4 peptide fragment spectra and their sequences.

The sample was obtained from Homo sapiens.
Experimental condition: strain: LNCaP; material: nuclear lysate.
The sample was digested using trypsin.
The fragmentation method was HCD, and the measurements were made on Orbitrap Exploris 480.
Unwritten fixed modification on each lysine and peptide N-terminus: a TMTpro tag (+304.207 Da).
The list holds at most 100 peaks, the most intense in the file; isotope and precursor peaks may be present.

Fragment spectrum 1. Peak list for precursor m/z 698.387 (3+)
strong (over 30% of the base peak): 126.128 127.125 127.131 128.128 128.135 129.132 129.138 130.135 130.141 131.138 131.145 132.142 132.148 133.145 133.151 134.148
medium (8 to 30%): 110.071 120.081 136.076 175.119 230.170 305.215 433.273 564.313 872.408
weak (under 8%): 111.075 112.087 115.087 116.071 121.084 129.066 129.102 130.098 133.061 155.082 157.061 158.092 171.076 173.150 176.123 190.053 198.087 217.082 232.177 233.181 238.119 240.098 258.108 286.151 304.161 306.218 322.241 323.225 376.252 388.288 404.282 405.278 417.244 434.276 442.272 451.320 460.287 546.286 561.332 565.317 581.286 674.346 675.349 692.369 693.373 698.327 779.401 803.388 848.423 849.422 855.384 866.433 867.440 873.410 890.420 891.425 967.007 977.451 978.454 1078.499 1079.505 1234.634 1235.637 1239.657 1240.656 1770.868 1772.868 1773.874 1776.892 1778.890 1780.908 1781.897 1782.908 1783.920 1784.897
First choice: QQLKDQYFMQR (high)
Mods: only the fixed ones
Formula: C81[13C]14H151N21[15N]4O25S
Protein match: STE20-like serine/threonine-protein kinase (SLK, Q9H2G2)
Observed mass: 2092.139 Da
Ions assigned: 175.119 [y1]; 581.286 [y4]; 872.408 [y6]; 433.273 [b1]; 561.332 [b2]; 158.092 [y1-NH3]; 286.151 [y2-NH3]; 855.384 [y6-NH3]; 405.278 [a1]; 112.087 [immonium R-NH3]; 120.081 [immonium F]; 136.076 [immonium Y]; 305.215 [intact tag]; 126.128 [reporter]; 127.125 [reporter]; 127.131 [reporter]; 128.128 [reporter]; 128.135 [reporter]; 129.132 [reporter]; 129.138 [reporter]; 130.135 [reporter]; 130.141 [reporter]; 131.138 [reporter]; 131.145 [reporter]; 132.142 [reporter]; 132.148 [reporter]; 133.145 [reporter]; 133.151 [reporter]; 134.148 [reporter]; 121.084 [immonium F M+1]; 176.123 [y1 M+1]; 306.218 [intact tag M+1]; 434.276 [b1 M+1]; 873.410 [y6 M+1]

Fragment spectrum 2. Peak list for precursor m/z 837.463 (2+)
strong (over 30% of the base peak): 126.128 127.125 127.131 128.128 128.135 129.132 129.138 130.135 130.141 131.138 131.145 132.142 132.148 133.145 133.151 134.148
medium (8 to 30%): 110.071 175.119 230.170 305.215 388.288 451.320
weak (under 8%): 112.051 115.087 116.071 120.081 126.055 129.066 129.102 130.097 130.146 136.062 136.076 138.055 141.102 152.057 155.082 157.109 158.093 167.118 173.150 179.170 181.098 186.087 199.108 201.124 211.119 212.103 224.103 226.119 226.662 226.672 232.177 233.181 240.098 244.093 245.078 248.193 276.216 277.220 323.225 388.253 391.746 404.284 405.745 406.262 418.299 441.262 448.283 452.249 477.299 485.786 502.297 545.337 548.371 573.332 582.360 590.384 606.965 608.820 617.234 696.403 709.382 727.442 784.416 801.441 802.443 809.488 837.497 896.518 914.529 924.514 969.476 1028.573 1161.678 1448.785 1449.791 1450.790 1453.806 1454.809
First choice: M[Oxidation]NALDLNMK (fairly high)
Mods: oxidation on M1
Formula: C59[13C]14H126N14[15N]4O21S2
Protein match: Heme oxygenase 2 (HMOX2, P30519)
Observed mass: 1672.911 Da
Ions assigned: 451.320 [y1]; 582.360 [y2]; 696.403 [y3]; 809.488 [y4]; 924.514 [y5]; 452.249 [b1]; 502.297 [b2-CH4SO]; 573.332 [b3-CH4SO]; 801.441 [b5-CH4SO]; 914.529 [b6-CH4SO]; 1028.573 [b7-CH4SO]; 305.215 [intact tag]; 126.128 [reporter]; 127.125 [reporter]; 127.131 [reporter]; 128.128 [reporter]; 128.135 [reporter]; 129.132 [reporter]; 129.138 [reporter]; 130.135 [reporter]; 130.141 [reporter]; 130.146 [reporter]; 131.138 [reporter]; 131.145 [reporter]; 132.142 [reporter]; 132.148 [reporter]; 133.145 [reporter]; 133.151 [reporter]; 134.148 [reporter]; 802.443 [b5-CH4SO M+1]

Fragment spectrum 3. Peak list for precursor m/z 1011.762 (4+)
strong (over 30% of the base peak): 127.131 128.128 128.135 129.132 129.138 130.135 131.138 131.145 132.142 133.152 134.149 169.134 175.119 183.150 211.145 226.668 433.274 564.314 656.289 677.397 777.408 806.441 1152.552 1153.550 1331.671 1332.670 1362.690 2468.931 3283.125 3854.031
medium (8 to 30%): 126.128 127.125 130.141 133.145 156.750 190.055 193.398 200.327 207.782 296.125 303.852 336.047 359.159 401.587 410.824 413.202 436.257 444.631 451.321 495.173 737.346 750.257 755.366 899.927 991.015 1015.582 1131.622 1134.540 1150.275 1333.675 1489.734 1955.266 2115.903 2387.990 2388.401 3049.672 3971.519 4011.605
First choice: QMLESSGDPLPLSDQDVEPVLSAPESLQNLFNNR (fairly high)
Mods: only the fixed ones
Formula: C168[13C]7H280N44[15N]2O61S
Protein match: Protein virilizer homolog (VIRMA, Q69YN4)
Observed mass: 4043.019 Da
Ions assigned: 175.119 [y1]; 1331.671 [y11]; 1489.734 [y13]; 433.274 [b1]; 564.314 [b2]; 677.397 [b3]; 806.441 [b4]; 1152.552 [b8]; 1362.690 [b10]; 1134.540 [b8-H2O]; 413.202 [internal PLSD]; 656.289 [internal PLSDQD]; 126.128 [reporter]; 127.125 [reporter]; 127.131 [reporter]; 128.128 [reporter]; 128.135 [reporter]; 129.132 [reporter]; 129.138 [reporter]; 130.135 [reporter]; 130.141 [reporter]; 131.138 [reporter]; 131.145 [reporter]; 132.142 [reporter]; 133.145 [reporter]; 133.152 [reporter]; 134.149 [reporter]; 1153.550 [b8 M+1]; 1332.670 [y11 M+1]; 1333.675 [y11 M+2]

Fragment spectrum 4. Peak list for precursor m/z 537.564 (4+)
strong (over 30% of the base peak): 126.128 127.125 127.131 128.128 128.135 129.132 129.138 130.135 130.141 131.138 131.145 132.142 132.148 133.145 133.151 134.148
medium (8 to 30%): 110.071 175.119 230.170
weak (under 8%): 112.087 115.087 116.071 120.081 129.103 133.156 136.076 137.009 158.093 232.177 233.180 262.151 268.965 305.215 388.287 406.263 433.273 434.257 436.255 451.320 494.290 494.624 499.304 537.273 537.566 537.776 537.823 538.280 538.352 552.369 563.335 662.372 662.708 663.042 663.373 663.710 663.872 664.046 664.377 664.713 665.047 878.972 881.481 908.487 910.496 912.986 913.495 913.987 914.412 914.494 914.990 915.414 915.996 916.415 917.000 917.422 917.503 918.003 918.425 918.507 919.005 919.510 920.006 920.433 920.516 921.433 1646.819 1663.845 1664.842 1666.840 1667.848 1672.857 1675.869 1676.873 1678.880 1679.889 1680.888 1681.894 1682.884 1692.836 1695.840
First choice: MKEQAEKQSR (fairly high)
Mods: only the fixed ones
Formula: C73[13C]21H162N20[15N]6O27S
Protein match: CWF19-like protein 2 (CWF19L2, Q2TBE0)
Observed mass: 2146.227 Da
Ions assigned: 175.119 [y1]; 262.151 [y2]; 436.255 [b1]; 499.304 [b3²⁺]; 563.335 [b4²⁺]; 158.093 [y1-NH3]; 537.566 [parent⁴⁺]; 112.087 [immonium R-NH3]; 305.215 [intact tag]; 126.128 [reporter]; 127.125 [reporter]; 127.131 [reporter]; 128.128 [reporter]; 128.135 [reporter]; 129.132 [reporter]; 129.138 [reporter]; 130.135 [reporter]; 130.141 [reporter]; 131.138 [reporter]; 131.145 [reporter]; 132.142 [reporter]; 132.148 [reporter]; 133.145 [reporter]; 133.151 [reporter]; 133.156 [reporter]; 134.148 [reporter]